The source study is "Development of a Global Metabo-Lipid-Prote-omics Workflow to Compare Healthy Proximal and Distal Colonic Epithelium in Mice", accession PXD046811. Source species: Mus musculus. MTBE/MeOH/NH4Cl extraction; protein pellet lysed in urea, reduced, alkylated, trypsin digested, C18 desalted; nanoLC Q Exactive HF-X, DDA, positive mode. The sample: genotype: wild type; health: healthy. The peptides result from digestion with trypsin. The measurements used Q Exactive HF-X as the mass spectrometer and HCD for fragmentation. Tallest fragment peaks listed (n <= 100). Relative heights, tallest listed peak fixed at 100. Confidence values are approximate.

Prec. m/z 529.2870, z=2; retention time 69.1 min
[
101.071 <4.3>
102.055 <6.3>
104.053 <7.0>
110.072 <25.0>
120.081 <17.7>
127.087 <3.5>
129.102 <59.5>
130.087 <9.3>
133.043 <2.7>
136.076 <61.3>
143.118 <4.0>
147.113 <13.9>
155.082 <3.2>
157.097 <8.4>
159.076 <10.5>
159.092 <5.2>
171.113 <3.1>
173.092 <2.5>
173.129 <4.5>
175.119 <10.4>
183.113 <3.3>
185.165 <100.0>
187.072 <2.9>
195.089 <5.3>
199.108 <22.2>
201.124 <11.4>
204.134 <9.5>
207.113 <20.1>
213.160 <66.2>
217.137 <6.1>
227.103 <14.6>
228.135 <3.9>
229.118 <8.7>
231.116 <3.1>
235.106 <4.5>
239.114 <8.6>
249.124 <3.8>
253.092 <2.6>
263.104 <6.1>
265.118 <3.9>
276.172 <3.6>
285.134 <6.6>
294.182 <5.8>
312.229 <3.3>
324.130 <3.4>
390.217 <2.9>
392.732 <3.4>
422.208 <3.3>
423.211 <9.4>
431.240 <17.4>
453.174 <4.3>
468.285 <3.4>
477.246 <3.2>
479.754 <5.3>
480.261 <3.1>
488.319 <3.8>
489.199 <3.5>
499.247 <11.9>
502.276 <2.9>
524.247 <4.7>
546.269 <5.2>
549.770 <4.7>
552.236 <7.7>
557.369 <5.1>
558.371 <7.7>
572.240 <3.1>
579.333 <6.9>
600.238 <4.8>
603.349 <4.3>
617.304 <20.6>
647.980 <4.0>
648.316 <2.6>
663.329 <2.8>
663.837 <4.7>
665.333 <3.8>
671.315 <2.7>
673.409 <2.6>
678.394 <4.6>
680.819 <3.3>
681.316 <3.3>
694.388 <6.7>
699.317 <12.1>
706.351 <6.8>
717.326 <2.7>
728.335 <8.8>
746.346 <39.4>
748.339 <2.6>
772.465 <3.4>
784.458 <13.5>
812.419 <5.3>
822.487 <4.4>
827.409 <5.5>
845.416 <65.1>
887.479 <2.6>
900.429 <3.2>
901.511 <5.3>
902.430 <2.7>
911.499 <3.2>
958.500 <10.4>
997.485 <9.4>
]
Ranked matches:
1) VLVEADHFK	0.99
Mods: none; Molecular formula: C49H76N12O14; Matched intensity: 55%; Bond coverage: 8 of 8; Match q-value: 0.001; From protein: Galectin-3 (Lgals3, P16110); Protein's organism: Mus musculus; Precursor neutral mass: 1056.559 Da; Order not shown by the fragments: none
Explained peaks:
102.055: Imm-E
110.072: Imm-H
120.081: Imm-F
129.102: y1-H2O+
130.087: y1-NH3+
147.113: y1+
159.076: int(AD-CO)
185.165: a2+
187.072: int(AD)
201.124: int(VE-CO)
213.160: b2+
229.118: int(VE)
253.092: int(DH)
276.172: y2-H2O+
285.134: int(HF)
294.182: y2+
312.229: b3+
324.130: int(ADH)
423.211: y7++
431.240: y3+
453.174: int(EADH)
479.754: y8++
546.269: y4+
617.304: y5+
728.335: y6-H2O+
746.346: y6+
827.409: y7-H2O+
845.416: y7+
958.500: y8+